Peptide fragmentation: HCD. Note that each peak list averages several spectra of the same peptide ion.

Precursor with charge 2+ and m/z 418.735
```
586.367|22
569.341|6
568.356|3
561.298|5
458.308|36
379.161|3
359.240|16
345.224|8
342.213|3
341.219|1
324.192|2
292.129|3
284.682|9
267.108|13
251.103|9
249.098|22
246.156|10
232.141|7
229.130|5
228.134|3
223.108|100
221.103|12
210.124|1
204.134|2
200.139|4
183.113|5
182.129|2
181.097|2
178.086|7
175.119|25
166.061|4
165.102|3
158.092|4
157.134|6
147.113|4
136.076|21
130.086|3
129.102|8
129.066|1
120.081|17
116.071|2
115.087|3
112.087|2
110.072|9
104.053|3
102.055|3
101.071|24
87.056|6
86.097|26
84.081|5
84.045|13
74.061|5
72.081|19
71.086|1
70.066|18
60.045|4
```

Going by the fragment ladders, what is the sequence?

The precursor sits at m/z 418.735 with charge 2+, so the neutral mass is 835.455 Da.

Stepping through the y ions from the C-terminus, beginning from water plus a proton (19.018):
y1 175.119: +156.101 = R
y2 246.156: +71.037 = A
y3 359.240: +113.084 = L/I
y4 458.308: +99.068 = V
y5 586.367: +128.059 = Q
Whole peptide (MH+) minus the last y ion: 250.10 = a gap that may be C + F, or S + Y (this step gives no order)

b ions read from the N-terminal end; the starting point is a proton (1.007):
b2 251.103: +250.096 = a gap that may be C + F, or S + Y (this step gives no order)
b3 379.161: +128.058 = Q

That gives [250.096 Da]QVLAR; these steps do not settle the rest. L = Leu or Ile.

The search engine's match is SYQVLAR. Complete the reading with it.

250.096 Da is SY, whose residues add up to 250.095.
Its calculated mass is 835.455 Da, and the precursor gives 835.455.

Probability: 0.99
Peaks accounted for: y1 (175.119) | y2 (246.156) | y3 (359.240) | y4 (458.308) | y5 (586.367) | b2 (251.103) | b3 (379.161) | y1-NH3 (158.092) | y2-NH3 (229.130) | y3-NH3 (342.213) | y5-NH3 (569.341) | a1 (60.045) | a2 (223.108) | internal QV-CO (200.139) | internal QV (228.134) | internal YQ (292.129) | internal QVL (341.219) | imm(V) (72.081) | imm(Q-NH3) (84.045) | imm(L/I) (86.097) | imm(Q) (101.071) | imm(R-NH3) (112.087) | imm(Y) (136.076)